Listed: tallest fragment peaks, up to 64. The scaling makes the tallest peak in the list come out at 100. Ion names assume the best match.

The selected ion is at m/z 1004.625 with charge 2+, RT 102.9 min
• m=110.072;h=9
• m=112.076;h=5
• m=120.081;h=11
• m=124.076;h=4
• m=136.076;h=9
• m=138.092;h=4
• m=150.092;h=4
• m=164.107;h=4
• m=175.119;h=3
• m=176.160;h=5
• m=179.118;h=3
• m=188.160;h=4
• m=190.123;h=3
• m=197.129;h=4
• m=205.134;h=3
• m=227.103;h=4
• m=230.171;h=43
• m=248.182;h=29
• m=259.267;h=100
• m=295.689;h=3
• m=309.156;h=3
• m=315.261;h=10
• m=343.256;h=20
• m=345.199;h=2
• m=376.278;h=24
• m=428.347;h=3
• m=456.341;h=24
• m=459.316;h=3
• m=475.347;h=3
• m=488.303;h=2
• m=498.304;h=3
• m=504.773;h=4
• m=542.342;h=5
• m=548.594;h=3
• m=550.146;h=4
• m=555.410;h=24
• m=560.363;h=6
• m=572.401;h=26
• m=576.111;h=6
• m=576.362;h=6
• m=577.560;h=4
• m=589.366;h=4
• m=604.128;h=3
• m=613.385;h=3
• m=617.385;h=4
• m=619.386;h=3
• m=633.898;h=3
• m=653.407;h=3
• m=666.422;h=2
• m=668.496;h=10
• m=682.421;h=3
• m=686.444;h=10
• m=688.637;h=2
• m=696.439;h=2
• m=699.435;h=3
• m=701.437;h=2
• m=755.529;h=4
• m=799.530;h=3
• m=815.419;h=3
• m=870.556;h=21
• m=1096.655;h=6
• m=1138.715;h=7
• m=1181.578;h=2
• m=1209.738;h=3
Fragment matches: 376.278 = y_1, 475.347 = y_2, 572.401 = y_3, 686.444 = y_4, 799.530 = y_5, 1138.715 = y_8, 343.256 = b_1, 456.341 = b_2, 555.410 = b_3, 668.496 = b_4, 755.529 = b_5, 870.556 = b_6, 1096.655 = b_8, 1209.738 = b_9, 315.261 = a_1, 428.347 = a_2, 230.171 = intact tag
Sequence: (tmt)-LLVLSDPELLNPVK(tmt)
Confidence in the match: 0.99
Modified residues: a TMT 6/10/11-plex tag on the N-terminus and a TMT 6/10/11-plex tag on K14; Formula: C88[13C]8H164N18[15N]2O25; Calculated monoisotopic mass: 2007.2386 Da; Protein: Phosphoenolpyruvate-protein phosphotransferase (ptsI, P08838); Position in protein: 77-90; Species: Bacillus subtilis; Peptide ends: one end was not made by the enzyme; Order taken from the database: P7-E8

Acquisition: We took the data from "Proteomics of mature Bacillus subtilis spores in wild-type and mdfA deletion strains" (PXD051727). The biological material was derived from Bacillus subtilis PY79. Recorded for this sample: strain: PY79; material: mature spores; extract: high pH reversed-phase peptide fraction; fraction: 6. Protein cleavage by trypsin. The measurements were made on Orbitrap Fusion.